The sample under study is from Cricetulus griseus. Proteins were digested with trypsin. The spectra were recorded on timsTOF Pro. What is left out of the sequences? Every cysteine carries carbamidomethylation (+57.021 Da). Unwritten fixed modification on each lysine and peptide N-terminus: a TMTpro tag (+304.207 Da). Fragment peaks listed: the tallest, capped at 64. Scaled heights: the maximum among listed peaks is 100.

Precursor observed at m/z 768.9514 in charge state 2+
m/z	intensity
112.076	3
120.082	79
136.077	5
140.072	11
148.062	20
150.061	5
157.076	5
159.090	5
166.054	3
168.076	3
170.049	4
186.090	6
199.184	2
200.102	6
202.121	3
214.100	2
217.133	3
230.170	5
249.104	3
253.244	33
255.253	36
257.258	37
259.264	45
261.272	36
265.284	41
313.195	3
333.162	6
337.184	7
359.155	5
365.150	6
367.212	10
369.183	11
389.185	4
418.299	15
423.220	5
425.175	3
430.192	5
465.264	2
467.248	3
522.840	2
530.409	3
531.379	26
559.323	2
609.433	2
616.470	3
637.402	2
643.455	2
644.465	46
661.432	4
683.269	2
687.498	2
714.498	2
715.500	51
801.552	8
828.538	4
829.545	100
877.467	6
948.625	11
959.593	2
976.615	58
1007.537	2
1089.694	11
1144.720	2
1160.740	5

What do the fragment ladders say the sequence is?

The precursor, m/z 768.9514 with charge state 2+, has neutral mass 1535.888 Da.

The b ladder begins at 1.007 (a proton) and is read from the N-terminus:
b1 418.299: +417.292 = L/I with the terminal +304.21
b2 531.379: +113.080 = L/I
b3 644.465: +113.086 = L/I
b4 715.500: +71.035 = A
b5 829.545: +114.045 = N
b6 976.615: +147.070 = F
b7 1089.694: +113.079 = L/I
b8 1160.740: +71.046 = A
Subtracting water and the last b ion from MH+: 358.14 = an unresolved gap

Combined: LLLANFLA[gap 358.14]. These steps give only the mass of each gap. Leu and Ile weigh the same, so both are written L.

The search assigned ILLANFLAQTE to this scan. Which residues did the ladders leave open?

358.14: QTE, 358.149 by calculation
Total: 1535.888 Da calculated, 1535.888 Da from the precursor.

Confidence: confident
Annotation:
148.062  y1+
249.104  y2+
418.299  b1+
531.379  b2+
644.465  b3+
715.500  b4+
829.545  b5+
976.615  b6+
1089.694  b7+
1160.740  b8+
359.155  y3-H2O+
430.192  y4-H2O+
959.593  b6-NH3+
616.470  a3+
801.552  a5+
200.102  internal AQ
120.082  immonium F